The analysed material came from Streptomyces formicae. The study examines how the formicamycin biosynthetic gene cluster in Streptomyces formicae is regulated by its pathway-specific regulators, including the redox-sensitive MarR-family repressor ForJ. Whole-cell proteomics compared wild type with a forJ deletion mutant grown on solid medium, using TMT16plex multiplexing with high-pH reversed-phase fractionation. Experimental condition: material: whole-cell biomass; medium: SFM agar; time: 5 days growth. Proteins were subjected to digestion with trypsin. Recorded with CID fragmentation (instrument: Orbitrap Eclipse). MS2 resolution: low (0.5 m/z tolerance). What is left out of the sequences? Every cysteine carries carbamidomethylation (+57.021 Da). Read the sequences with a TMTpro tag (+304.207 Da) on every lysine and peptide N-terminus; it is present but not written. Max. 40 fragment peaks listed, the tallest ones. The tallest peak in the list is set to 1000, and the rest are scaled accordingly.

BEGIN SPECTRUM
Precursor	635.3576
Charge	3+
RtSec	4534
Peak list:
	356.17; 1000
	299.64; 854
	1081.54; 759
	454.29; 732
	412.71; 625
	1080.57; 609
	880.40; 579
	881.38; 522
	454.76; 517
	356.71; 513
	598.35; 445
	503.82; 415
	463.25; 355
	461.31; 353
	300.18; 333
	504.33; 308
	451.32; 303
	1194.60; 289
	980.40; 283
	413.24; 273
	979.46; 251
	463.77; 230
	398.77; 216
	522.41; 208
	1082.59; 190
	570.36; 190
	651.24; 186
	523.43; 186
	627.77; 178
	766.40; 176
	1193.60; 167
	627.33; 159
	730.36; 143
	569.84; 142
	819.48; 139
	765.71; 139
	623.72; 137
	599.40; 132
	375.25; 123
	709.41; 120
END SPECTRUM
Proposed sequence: GVHLITVNDYLAER (prob. 99%)
Molecular formula: C79[13C]7H139N21[15N]2O25
Share of listed intensity explained: 50%
Backbone bonds with an ion: 9 of 13
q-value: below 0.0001
Organism: Streptomyces formicae
Residues whose order the peaks leave open: G1-V2, Y10-L11, A12-R14
Assignments: 299.64 b3^2 | 356.17 b4^2 | 375.25 y3 | 412.71 b5^2 | 461.31 b2 | 463.25 b6^2 | 503.82 b7-H2O^2 | 569.84 b8^2 | 598.35 b3 | 599.40 b3 M+1 | 627.77 b9^2 | 651.24 y5 | 765.71 b11^2 | 766.40 y6 | 880.40 y7 | 979.46 y8 | 1080.57 y9 | 1193.60 y10